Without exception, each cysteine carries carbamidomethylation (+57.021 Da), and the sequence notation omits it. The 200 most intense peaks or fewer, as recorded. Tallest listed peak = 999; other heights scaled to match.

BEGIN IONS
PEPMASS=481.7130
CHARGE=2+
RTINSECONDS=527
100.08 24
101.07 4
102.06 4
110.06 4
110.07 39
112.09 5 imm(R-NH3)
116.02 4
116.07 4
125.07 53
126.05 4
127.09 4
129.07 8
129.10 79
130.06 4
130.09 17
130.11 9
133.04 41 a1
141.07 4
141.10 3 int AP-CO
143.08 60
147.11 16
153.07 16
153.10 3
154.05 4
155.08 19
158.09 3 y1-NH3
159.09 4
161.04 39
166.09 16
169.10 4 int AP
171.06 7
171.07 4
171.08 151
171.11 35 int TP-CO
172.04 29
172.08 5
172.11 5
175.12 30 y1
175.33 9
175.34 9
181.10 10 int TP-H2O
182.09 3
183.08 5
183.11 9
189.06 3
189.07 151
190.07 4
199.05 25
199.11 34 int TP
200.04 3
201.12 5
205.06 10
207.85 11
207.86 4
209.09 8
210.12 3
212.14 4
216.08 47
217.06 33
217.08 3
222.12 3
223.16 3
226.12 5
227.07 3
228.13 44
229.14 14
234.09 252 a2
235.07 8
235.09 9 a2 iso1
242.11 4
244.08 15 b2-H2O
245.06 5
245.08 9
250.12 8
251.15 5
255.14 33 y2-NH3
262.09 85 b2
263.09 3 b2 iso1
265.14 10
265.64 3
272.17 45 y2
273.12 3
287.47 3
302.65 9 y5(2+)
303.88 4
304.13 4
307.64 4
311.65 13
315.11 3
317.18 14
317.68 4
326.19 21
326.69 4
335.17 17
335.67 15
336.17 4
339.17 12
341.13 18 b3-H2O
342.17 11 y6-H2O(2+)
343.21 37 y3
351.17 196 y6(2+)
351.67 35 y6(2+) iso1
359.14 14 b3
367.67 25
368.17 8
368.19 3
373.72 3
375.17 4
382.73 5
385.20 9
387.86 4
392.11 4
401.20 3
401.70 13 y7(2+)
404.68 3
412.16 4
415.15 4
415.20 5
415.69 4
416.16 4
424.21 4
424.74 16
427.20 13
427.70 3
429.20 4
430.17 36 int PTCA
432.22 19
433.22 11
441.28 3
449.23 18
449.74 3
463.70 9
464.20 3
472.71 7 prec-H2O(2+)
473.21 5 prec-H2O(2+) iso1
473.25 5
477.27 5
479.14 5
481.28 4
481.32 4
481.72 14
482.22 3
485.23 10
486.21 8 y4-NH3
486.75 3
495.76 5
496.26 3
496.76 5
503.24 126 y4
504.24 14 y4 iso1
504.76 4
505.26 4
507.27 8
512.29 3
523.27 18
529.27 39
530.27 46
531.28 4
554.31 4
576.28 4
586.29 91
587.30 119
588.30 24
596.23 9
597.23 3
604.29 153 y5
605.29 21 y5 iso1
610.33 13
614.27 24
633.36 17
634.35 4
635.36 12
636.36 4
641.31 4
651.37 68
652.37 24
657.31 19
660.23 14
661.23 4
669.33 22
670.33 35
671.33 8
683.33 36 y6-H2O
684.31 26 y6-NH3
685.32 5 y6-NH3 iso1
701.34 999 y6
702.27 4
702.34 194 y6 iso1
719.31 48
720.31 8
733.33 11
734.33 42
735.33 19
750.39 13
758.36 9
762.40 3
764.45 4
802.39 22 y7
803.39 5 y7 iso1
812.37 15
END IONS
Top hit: CTPTCAPR [0.99]
Modifications: only the fixed ones; Calculated monoisotopic mass: 961.4110 Da; Share of listed intensity explained: 53%; Source protein: Isoform 2 of Latent-transforming growth factor beta-binding protein 4 (LTBP4, Q8N2S1-2); Location: 54-61; Species: Homo sapiens; Neutral mass: 961.411 Da

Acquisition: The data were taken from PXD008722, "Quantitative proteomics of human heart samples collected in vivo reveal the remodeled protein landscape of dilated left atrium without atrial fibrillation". The specimen is from Homo sapiens. Sample conditions: material: right atrium biopsy; clinical group: mitral valve regurgitation; fraction: 10. Proteins were cut into peptides with trypsin. Which instrument and fragmentation? Q Exactive and HCD.